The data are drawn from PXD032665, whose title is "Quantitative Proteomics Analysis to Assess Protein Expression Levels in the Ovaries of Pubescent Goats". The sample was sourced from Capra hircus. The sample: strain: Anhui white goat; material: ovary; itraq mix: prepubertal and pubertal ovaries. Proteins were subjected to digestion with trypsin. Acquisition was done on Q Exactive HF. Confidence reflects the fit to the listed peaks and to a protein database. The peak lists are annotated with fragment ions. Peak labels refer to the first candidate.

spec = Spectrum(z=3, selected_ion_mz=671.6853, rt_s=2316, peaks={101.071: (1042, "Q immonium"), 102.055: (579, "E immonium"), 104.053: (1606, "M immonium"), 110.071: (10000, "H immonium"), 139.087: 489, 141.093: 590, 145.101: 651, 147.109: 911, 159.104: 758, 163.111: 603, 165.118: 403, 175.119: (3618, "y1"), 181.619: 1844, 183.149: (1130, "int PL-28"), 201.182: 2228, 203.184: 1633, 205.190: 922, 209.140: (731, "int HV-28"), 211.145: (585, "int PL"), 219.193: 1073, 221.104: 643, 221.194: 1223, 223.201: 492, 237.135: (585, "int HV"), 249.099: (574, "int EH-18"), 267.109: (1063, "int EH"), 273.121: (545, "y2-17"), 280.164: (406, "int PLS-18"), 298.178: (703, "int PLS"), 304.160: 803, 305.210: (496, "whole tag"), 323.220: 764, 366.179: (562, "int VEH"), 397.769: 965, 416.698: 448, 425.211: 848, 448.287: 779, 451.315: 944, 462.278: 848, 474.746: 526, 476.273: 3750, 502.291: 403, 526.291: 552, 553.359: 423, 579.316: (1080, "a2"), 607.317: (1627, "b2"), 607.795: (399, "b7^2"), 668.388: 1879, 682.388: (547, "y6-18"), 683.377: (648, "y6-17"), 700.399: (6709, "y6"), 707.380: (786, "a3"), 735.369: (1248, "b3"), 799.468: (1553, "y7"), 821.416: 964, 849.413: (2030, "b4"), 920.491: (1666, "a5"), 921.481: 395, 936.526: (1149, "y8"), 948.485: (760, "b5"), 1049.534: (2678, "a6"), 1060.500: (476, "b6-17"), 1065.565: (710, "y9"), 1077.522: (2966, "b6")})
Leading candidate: [iTRAQ8plex]-NM[Carbamidomethyl]QNVEHVPLSLDR (tentative)
Measured neutral mass: 2012.034 Da